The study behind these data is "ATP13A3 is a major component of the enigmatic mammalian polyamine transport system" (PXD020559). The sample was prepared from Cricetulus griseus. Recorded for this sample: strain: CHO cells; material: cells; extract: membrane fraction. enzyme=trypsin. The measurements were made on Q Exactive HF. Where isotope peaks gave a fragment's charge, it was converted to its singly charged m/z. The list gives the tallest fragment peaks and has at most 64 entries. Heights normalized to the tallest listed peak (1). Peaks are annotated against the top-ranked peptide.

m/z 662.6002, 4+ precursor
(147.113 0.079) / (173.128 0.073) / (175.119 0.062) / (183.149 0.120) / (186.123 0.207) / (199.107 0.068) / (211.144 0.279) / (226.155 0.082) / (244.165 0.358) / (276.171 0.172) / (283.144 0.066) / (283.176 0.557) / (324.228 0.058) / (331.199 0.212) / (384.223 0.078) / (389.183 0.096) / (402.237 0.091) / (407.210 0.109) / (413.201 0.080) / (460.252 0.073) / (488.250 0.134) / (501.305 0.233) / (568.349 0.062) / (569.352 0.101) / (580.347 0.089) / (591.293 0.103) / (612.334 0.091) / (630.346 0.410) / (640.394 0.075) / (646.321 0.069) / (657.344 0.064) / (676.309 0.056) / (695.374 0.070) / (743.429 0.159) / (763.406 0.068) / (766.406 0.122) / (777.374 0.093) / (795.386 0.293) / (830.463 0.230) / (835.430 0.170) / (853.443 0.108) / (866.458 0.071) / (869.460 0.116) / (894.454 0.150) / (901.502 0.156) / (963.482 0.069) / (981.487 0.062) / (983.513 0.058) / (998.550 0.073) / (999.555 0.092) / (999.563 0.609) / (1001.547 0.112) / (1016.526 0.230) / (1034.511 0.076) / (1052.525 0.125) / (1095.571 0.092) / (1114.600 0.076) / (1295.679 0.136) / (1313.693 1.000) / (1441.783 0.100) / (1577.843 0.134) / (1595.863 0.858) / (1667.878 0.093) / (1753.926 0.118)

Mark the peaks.
mz,ion
147.113,y1
244.165,y2
331.199,y3
402.237,y4
501.305,y5
630.346,y6
743.429,y7
830.463,y8
901.502,y9
1016.526,y10
1313.693,y13
657.344,y13(2+)
1441.783,y14
1595.863,y16
1753.926,y18
276.171,b2
407.210,b3
591.293,b5
795.386,b7
894.454,b8
981.487,b9
1052.525,b10
226.155,y2-H2O
384.223,y4-H2O
612.334,y6-H2O
1295.679,y13-H2O
1577.843,y16-H2O
777.374,b7-H2O
963.482,b9-H2O
1034.511,b10-H2O
866.458,a8
186.123,GK internal
199.107,PT internal
283.176,PGK internal
389.183,PSFG internal
413.201,PTVD internal
488.250,PSFGV internal
580.347,PGKPTV internal

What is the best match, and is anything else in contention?
1. FKMPSFGVSAPGKPTVDASLEVASPK: very high

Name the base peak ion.
m/z: 1313.693 | Ion: y13 | Description: the last 13 residues (PTVDASLEVASPK), charge 1+